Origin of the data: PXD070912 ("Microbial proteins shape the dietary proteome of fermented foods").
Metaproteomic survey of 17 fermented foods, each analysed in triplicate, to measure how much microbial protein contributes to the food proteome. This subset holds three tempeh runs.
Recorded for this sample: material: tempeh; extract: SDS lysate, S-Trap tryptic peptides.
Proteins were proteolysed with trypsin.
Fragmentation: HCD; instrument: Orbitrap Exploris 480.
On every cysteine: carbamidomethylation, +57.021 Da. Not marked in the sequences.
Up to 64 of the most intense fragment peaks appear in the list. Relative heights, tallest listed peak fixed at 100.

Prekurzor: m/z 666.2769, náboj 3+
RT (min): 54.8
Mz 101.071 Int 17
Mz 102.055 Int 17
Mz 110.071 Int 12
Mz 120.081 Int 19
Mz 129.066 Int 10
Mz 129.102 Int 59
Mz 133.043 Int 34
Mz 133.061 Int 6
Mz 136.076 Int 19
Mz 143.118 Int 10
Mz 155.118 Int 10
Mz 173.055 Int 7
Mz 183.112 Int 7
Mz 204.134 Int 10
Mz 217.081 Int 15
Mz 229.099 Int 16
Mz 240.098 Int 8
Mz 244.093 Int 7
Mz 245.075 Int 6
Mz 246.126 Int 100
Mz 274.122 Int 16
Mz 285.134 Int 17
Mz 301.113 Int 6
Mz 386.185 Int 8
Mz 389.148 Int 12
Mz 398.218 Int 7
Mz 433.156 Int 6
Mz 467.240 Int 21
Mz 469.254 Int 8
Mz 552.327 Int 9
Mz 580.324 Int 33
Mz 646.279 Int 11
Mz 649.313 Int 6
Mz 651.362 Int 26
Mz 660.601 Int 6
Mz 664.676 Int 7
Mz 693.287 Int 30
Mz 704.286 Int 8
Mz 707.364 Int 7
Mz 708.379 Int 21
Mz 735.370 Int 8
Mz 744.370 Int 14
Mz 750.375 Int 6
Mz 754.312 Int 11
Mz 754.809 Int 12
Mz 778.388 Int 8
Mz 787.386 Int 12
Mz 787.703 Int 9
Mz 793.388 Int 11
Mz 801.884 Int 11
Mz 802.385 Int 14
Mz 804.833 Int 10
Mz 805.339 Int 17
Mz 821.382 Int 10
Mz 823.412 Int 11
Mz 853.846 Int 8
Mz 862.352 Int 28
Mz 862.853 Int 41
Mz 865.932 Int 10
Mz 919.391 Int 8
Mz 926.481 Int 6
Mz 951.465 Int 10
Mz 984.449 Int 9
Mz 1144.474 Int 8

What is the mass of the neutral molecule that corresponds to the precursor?
1995.809 Da; that is (m/z − 1.00728) times 3.

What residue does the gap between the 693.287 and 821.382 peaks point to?
The distance between the peaks is 128.095, which fits the residue mass of lysine (K), 128.095.

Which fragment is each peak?
693.287,y6
821.382,y7
984.449,y8
1144.474,y9
646.279,y10 2+
754.312,y12 2+
804.833,y13 2+
862.352,y14 2+
274.122,b2
389.148,b3
133.043,a1
246.126,a2
660.601,precursor-NH3 3+
386.185,internal-KPC
433.156,internal-DTTD
120.081,Imm-F
136.076,Imm-Y
754.809,y12 2+ 13C
805.339,y13 2+ 13C
862.853,y14 2+ 13C

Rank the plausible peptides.
CLDTTDFCYKPCKSSD (almost certain, 99%)

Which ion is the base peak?
m/z 246.126: a2, the first 2 residues (CL), charge 1+, minus CO.

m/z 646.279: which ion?
m/z 646.279 corresponds to y10 2+, i.e. the last 10 residues (FCYKPCKSSD), charge 2+.

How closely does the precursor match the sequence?
We calculate m/z 666.2744, so the error is +3.8 ppm.

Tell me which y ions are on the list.
y6, y7, y8, y9, y10, y12, y13 and y14.